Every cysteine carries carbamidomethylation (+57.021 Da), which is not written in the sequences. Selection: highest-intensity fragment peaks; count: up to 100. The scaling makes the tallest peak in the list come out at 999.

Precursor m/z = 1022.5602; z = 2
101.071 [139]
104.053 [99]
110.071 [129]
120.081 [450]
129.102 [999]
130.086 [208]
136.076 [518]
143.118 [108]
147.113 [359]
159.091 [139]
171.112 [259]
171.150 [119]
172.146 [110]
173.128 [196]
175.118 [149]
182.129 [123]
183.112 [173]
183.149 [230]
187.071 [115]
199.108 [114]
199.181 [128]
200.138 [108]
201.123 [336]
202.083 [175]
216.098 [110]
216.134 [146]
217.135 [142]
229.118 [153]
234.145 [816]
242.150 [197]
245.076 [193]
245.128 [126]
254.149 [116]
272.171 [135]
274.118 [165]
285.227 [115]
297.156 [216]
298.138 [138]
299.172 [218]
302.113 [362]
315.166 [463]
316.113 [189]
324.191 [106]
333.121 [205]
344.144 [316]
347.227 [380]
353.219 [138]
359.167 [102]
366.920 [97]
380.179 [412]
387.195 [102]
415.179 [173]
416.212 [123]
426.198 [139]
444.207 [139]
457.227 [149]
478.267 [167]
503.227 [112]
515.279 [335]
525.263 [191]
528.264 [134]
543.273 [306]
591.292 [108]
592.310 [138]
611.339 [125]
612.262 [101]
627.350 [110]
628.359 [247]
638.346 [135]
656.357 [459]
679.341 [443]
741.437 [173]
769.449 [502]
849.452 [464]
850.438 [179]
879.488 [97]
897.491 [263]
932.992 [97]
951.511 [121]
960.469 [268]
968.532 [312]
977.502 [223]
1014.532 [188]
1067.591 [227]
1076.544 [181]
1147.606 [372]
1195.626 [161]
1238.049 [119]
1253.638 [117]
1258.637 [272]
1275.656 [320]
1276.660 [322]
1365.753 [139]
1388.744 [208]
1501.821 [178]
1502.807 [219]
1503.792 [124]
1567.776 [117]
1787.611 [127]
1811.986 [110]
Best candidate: KADEVLLQAVQGISNMISK
Estimated probability: 99%
Modified residues: none
Elemental formula: C88H154N24O29S
Error: +1.2 ppm
Cleavages seen: 16 of 18
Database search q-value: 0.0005
Measured neutral mass: 2043.106 Da
Residues whose order the peaks leave open: K1-A2, G12-I13
What each peak is:
m/z 101.071: imm. Q
m/z 104.053: imm. M
m/z 129.102: y1-H2O
m/z 130.086: y1-NH3
m/z 143.118: int AV-CO
m/z 147.113: y1
m/z 171.112: int AV
m/z 172.146: a2
m/z 173.128: int IS-CO
m/z 182.129: b2-H2O
m/z 183.112: b2-NH3
m/z 187.071: int AD
m/z 200.138: b2
m/z 201.123: int IS
m/z 202.083: int SN
m/z 216.134: y2-H2O
m/z 217.135: int MI-CO
m/z 229.118: int EV
m/z 234.145: y2
m/z 242.150: int LQ
m/z 245.076: int DE
m/z 245.128: int MI
m/z 297.156: b3-H2O
m/z 298.138: b3-NH3
m/z 315.166: b3
m/z 316.113: int ADE
m/z 333.121: int SNM
m/z 344.144: int DEV
m/z 347.227: y3
m/z 415.179: int ADEV
m/z 416.212: a4
m/z 426.198: b4-H2O
m/z 444.207: b4
m/z 457.227: int DEVL
m/z 478.267: y4
m/z 515.279: a5
m/z 525.263: b5-H2O
m/z 543.273: b5
m/z 592.310: y5
m/z 628.359: a6
m/z 638.346: y12++
m/z 656.357: b6
m/z 679.341: y6
m/z 769.449: b7
m/z 849.452: y8
m/z 879.488: b8-H2O
m/z 897.491: b8
m/z 951.511: b9-NH3
m/z 960.469: y9-NH3
m/z 968.532: b9
m/z 977.502: y9
m/z 1067.591: b10
m/z 1147.606: y11
m/z 1258.637: y12-NH3
m/z 1275.656: y12
m/z 1276.660: y12 isotope
m/z 1365.753: b13
m/z 1388.744: y13
m/z 1501.821: y14

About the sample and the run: Digestion protease: trypsin. Run on Q Exactive, fragmented with HCD.